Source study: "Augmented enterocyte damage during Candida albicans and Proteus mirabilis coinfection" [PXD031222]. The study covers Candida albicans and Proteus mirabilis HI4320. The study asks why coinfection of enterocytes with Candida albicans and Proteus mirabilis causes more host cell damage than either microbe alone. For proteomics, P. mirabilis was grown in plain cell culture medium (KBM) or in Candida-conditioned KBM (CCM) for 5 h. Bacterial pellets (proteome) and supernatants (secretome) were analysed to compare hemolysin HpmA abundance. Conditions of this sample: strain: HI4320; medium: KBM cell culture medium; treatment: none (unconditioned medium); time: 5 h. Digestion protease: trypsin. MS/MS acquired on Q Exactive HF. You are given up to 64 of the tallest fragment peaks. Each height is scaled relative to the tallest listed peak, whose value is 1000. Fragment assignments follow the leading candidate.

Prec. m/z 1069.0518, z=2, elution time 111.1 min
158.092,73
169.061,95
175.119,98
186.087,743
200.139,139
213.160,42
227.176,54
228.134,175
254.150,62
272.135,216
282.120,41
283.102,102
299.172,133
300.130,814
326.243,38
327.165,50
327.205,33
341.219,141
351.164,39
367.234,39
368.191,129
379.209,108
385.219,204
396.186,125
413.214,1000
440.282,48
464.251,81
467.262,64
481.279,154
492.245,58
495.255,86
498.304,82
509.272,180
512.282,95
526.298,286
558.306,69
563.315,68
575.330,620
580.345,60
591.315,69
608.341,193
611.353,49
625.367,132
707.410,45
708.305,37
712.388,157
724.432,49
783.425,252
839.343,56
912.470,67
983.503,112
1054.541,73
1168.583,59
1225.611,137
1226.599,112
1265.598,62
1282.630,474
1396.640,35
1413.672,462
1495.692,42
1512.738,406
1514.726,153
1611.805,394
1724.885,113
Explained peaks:
- 175.119: y1 +R
- 379.209: y3 +GF
- 575.330: y5 +PV
- 712.388: y6 +H
- 783.425: y7 +A
- 912.470: y8 +E
- 983.503: y9 +A
- 1054.541: y10 +A
- 1168.583: y11 +N
- 1282.630: y13 +GG
- 1413.672: y14 +M
- 1512.738: y15 +V
- 1611.805: y16 +V
- 1724.885: y17 +I
- 186.087: b2 +NA
- 300.130: b3 +N
- 413.214: b4 +L
- 526.298: b5 +I
- 625.367: b6 +V
- 724.432: b7 +V
- 558.306: y5-NH3
- 1265.598: y13-NH3
- 1396.640: y14-NH3
- 169.061: b2-NH3
- 282.120: b3-H2O
- 283.102: b3-NH3
- 396.186: b4-NH3
- 509.272: b5-NH3
- 608.341: b6-NH3
- 707.410: b7-NH3
- 158.092: a2
- 272.135: a3
- 385.219: a4
- 498.304: a5
- 200.139: NL-CO internal
- 213.160: IV internal
- 227.176: LI internal
- 228.134: NL internal
- 254.150: PVG internal
- 299.172: ANL internal
- 326.243: LIV internal
- 341.219: NLI internal
Possible sequences:
1. NANLIVVMGGNAAEAHPVGFR 99%
Modified residues: none; Molecular formula: C93H149N29O27S; Calculated mass: 2136.0898 Da; Error: -0.4 ppm; Matched intensity: 84%; Bonds covered: 16 of 20; Source protein: Formate dehydrogenase-O, major subunit (fdoG, B4F0S4); Protein positions: 221-241; Species: Proteus mirabilis; Observed mass: 2136.089 Da; Order not fixed by the main ion series: N1-A2, P17-V18, G19-F20